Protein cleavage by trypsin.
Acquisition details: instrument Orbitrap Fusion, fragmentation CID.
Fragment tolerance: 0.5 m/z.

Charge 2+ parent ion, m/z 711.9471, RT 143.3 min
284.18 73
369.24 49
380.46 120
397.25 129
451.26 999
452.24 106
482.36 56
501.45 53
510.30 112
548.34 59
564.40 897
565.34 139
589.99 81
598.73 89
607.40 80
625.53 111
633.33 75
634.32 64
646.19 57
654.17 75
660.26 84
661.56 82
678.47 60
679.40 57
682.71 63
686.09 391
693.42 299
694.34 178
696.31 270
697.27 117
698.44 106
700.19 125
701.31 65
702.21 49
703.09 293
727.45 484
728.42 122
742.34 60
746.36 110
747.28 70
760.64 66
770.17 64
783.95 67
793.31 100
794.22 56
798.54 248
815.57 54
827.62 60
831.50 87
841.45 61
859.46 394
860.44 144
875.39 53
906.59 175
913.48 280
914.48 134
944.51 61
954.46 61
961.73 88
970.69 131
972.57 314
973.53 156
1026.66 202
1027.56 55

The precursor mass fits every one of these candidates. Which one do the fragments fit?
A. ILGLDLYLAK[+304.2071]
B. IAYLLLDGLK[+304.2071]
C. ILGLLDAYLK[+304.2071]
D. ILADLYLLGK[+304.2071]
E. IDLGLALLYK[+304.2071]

Selected: C, ILGLLDAYLK[+304.2071]. The number of matched b and y ions is 8 for A, 4 for B, 14 for C, 3 for D and 4 for E.

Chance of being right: 99%
Fragment annotation: b3 (284.18), a4 (369.24), b4 (397.25), y1 (451.26), y1 13C (452.24), a5 (482.36), b5 (510.30), y2 (564.40), y2 13C (565.34), b6-H2O (607.40), b7-H2O (678.47), b7 (696.31), b7 13C (697.27), parent-H2O++ (703.09), y3 (727.45), y3 13C (728.42), y4 (798.54), a8 (831.50), b8-H2O (841.45), b8 (859.46), b8 13C (860.44), y5 (913.48), y5 13C (914.48), a9 (944.51), b9-H2O (954.46), b9 (972.57), b9 13C (973.53), y6 (1026.66), y6 13C (1027.56)